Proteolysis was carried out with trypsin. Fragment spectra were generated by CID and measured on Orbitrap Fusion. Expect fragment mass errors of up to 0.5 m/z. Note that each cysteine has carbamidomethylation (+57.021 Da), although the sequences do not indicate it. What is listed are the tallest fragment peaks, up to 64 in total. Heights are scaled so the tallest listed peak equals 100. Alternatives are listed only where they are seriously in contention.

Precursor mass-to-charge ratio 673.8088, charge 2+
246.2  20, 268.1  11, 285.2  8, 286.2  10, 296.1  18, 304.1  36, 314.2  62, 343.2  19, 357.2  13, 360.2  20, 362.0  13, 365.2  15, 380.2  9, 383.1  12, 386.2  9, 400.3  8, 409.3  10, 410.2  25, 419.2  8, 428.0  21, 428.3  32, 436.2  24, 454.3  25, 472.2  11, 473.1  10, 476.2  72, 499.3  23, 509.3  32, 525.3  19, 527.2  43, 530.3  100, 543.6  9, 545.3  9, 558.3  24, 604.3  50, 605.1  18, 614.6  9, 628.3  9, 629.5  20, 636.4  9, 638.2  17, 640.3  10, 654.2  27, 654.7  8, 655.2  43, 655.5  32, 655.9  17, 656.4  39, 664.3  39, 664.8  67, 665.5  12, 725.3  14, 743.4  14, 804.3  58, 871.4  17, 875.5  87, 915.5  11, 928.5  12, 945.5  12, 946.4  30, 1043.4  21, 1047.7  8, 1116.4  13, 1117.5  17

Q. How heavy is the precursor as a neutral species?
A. It comes to 1345.603 Da, via (m/z − 1.00728) × 2.

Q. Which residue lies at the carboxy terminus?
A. That is arginine (R).

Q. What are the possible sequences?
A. EGLTAAEAQGDER
Confidence: 99%

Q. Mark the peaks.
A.
304.1 y(2)
383.1 b(4)-18
419.2 y(3)
454.3 b(5)-18
472.2 b(5)
476.2 y(4)
525.3 b(6)-18
604.3 y(5)
605.1 y(5) 13C
654.2 b(7)-18
664.8 precursor-18^2
725.3 b(8)-18
743.4 b(8)
804.3 y(7)
871.4 b(9)
875.5 y(8)
928.5 b(10)
946.4 y(9)
1043.4 b(11)

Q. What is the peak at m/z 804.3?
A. The ion y(7) accounts for m/z 804.3: the last 7 residues (EAQGDER), charge 1+.

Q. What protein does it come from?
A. Inositol 1,4,5-trisphosphate receptor (AB1Y20_010572, A0AB34IS99), residues 58 to 70.

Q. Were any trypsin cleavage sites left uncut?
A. Missed cleavages: none.